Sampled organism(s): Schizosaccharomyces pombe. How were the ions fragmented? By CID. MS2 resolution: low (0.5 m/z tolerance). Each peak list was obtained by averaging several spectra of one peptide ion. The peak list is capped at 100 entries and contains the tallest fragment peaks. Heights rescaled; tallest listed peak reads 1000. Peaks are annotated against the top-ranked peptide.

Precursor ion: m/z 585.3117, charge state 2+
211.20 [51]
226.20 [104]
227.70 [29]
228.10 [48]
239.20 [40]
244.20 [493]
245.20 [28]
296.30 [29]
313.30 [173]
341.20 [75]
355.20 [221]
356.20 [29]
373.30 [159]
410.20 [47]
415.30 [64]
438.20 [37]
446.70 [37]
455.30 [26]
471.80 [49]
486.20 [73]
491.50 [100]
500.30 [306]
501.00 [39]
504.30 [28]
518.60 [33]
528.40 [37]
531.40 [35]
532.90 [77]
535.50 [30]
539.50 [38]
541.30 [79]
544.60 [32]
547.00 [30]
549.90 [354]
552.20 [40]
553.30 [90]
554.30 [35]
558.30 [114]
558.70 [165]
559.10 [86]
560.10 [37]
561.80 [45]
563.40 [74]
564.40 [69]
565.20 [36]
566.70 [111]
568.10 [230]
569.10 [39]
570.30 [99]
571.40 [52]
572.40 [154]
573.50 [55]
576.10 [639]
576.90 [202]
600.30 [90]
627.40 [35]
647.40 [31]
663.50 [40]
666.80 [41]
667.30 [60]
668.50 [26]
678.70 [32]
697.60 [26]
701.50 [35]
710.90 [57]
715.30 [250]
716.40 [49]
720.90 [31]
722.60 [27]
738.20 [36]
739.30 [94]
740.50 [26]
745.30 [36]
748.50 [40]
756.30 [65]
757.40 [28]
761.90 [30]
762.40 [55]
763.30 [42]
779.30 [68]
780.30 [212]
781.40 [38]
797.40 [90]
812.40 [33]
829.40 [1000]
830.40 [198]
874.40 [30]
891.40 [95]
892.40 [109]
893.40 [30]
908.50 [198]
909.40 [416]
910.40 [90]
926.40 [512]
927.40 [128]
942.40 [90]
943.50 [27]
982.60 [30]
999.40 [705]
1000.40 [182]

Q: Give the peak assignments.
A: 244.20 y2; 373.30 y3; 486.20 y4; 600.30 y5; 715.30 y6; 829.40 y7; 942.40 y8; 999.40 y9; 500.30 y9^2; 228.10 b3; 341.20 b4; 455.30 b5; 570.30 b6; 797.40 b8; 926.40 b9; 226.20 y2-H2O; 355.20 y3-H2O; 812.40 y7-NH3; 438.20 b5-NH3; 552.20 b6-H2O; 553.30 b6-NH3; 667.30 b7-NH3; 779.30 b8-H2O; 780.30 b8-NH3; 908.50 b9-H2O; 909.40 b9-NH3; 576.10 parent-H2O^2; 554.30 b6-NH3 13C; 716.40 y6 13C; 781.40 b8-NH3 13C; 830.40 y7 13C; 910.40 b9-NH3 13C; 927.40 b9 13C; 943.50 y8 13C; 1000.40 y9 13C

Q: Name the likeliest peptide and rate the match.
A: GIGLNDNLEPK [99%]